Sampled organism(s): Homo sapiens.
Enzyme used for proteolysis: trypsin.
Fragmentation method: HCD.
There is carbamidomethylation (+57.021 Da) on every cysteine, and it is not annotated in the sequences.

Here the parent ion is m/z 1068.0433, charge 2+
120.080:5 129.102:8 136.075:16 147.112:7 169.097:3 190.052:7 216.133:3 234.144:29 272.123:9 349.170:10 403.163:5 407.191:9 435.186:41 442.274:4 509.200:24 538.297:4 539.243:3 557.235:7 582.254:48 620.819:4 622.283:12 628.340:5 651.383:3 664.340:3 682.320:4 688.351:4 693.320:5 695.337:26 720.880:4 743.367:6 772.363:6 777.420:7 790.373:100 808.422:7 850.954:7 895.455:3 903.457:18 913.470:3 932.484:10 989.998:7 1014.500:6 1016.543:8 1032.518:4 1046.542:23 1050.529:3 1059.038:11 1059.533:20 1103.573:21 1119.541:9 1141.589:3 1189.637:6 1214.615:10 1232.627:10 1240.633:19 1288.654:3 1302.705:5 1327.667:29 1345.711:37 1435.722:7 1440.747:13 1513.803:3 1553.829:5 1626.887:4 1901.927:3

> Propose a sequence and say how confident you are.
[+43.0058]-LDYFLLSHSLLPALCDSK, 99%

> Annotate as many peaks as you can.
F immonium 120.080; a1 129.102; Y immonium 136.075; y1 147.112; internal PA 169.097; y2-H2O 216.133; y2 234.144; b2 272.123; y3 349.170; a3 407.191; b3 435.186; y4 509.200; internal PALCD 557.235; b4 582.254; y11 2+ 620.819; y5 622.283; y12 2+ 664.340; y6 693.320; b5 695.337; y13 2+ 720.880; y7-H2O 772.363; y14 2+ 777.420; y7 790.373; b6 808.422; y15 2+ 850.954; b7 895.455; y8 903.457; y16 2+ 932.484; y17 2+ 989.998; b8-H2O 1014.500; y9 1016.543; b8 1032.518; p-H2O 2+ 1059.038; p-NH3 2+ 1059.533; y10 1103.573; b9 1119.541; b10-H2O 1214.615; b10 1232.627; y11 1240.633; y12 1327.667; b11 1345.711; y13 1440.747; b13 1513.803; y14 1553.829; b14 1626.887; b16 1901.927

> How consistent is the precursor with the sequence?
m/z (calc) = 1068.0457; error = -2.3 ppm.

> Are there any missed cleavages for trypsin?
No site was missed.

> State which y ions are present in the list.
y1, y2, y3, y4, y5, y6, y7, y8, y9, y10, y11, y12, y13, y14, y15, y16 and y17.

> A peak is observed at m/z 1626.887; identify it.
The identity of the m/z 1626.887 peak is b14: the first 14 residues (LDYFLLSHSLLPAL), charge 1+.